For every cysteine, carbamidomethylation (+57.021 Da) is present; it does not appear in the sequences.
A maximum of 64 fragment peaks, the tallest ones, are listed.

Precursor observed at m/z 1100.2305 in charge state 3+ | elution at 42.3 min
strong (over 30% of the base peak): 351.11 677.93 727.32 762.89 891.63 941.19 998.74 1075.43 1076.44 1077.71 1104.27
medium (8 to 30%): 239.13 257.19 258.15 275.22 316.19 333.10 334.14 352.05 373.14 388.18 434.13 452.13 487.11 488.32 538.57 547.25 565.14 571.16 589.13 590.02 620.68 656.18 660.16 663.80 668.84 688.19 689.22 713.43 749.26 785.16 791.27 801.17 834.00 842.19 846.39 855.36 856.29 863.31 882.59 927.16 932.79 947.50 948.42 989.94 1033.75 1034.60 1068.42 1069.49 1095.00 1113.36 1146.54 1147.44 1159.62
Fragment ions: 275.22 is y2, 333.10 is b3-H2O, 351.11 is b3, 352.05 is b3 13C, 388.18 is y3, 434.13 is b4-H2O, 452.13 is b4, 487.11 is y4, 547.25 is b5-H2O, 565.14 is b5, 727.32 is b13 2+, 762.89 is b14 2+, 846.39 is b15-H2O 2+ or y7-NH3, 855.36 is b15 2+, 863.31 is y7, 947.50 is b8, 948.42 is b8 13C, 1033.75 is b19 2+, 1075.43 is y9, 1146.54 is y10, 1147.44 is y10 13C, 1159.62 is b10
Shortlist: {"NVHTILIRPDGHVAWAVDASAPDCSEVIQK": "99%"}
Modifications: only the fixed ones | Calculated monoisotopic mass: 3297.6564 Da | Matched intensity: 36% | Cleavages seen: 15 of 29 | Protein match: Uncharacterized aromatic compound monooxygenase YhjG (yhjG, O07561) | Protein positions: 458-487 | Taxon: Bacillus subtilis

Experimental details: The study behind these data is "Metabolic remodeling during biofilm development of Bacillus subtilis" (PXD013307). The sample originates from Bacillus subtilis subsp. subtilis NCIB 3610 = ATCC 6051 = DSM 10. Experimental condition: strain: NCIB 3610; material: pellicle biofilm cells; time: 28 h. Digestion enzyme: trypsin. These are HCD spectra. Fragment tolerance: 0.5 m/z.